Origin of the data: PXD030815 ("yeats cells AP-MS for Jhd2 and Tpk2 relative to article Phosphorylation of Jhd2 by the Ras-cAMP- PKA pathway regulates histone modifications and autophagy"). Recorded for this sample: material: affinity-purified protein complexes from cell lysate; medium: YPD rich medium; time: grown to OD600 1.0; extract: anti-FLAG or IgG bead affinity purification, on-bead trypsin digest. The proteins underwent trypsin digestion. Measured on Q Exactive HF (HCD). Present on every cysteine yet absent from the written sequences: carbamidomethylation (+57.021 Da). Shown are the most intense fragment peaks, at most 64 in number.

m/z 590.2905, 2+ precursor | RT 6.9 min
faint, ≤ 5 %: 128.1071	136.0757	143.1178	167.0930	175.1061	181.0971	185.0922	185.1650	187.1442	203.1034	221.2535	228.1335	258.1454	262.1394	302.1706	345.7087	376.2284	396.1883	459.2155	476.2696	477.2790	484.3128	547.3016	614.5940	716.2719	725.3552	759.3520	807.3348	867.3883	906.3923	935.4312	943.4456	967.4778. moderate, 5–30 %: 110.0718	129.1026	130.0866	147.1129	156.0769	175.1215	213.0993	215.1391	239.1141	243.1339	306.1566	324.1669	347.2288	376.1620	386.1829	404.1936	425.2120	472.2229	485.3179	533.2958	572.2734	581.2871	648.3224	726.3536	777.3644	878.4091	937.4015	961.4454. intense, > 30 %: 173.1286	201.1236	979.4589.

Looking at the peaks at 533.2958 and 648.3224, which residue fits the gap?
Gap: 115.0266 | Match: aspartate (D) | Residue mass: 115.0269

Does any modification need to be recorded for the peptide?
No, none.

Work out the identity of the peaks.
y1 = 147.11; y3 = 347.23; y4 = 476.27; y5 = 533.30; y6 = 648.32; y7 = 777.36; y8 = 878.41; y9 = 979.46; b2 = 201.12; b3 = 302.17; y1-H2O = 129.10; y1-NH3 = 130.09; y5-H2O²⁺ = 258.15; y7-H2O = 759.35; y9-H2O = 961.45; a2 = 173.13; parent-H2O²⁺ = 581.29; int(TT-CO) = 175.11; int(TT-H2O) = 185.09; int(TT) = 203.10

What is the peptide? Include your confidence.
- TVTTEDGETVK - secure, 99%